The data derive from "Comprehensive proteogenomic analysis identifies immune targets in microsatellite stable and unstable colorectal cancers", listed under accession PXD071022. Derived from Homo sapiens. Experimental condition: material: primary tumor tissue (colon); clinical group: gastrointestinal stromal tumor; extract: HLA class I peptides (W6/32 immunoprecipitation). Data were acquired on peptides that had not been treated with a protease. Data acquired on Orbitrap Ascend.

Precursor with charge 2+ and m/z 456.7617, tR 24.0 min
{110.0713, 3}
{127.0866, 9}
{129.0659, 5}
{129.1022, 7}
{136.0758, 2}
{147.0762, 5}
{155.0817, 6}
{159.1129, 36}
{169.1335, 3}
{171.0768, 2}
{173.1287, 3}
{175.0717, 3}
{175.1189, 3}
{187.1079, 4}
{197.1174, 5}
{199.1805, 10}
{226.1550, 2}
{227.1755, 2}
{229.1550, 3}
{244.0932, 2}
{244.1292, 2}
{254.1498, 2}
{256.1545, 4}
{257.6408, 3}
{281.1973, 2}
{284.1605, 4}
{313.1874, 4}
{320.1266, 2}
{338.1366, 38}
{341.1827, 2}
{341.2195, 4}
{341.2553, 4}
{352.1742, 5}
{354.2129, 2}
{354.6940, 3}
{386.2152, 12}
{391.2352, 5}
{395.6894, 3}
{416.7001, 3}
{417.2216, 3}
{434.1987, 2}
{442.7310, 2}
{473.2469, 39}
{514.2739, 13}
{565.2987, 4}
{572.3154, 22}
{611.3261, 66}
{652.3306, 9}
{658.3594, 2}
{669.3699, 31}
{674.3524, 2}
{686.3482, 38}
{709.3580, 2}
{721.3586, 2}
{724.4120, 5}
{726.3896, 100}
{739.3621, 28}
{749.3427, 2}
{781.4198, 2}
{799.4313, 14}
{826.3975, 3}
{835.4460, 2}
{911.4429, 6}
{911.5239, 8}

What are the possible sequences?
1. ILSNSGPPK - 98%

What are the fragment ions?
y3 at 341.2195 | y7 at 686.3482 | y8 at 799.4313 | b2 at 227.1755 | y1-H2O at 129.1022 | y2-H2O at 226.1550 | y8-H2O at 781.4198 | b7-NH3 at 652.3306 | a2 at 199.1805

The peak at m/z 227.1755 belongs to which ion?
m/z 227.1755 is identified as b2, representing the first 2 residues (IL), charge 1+.

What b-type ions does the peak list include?
b2.

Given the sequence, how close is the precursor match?
With a calculated m/z of 456.7611, the error comes to +1.3 ppm.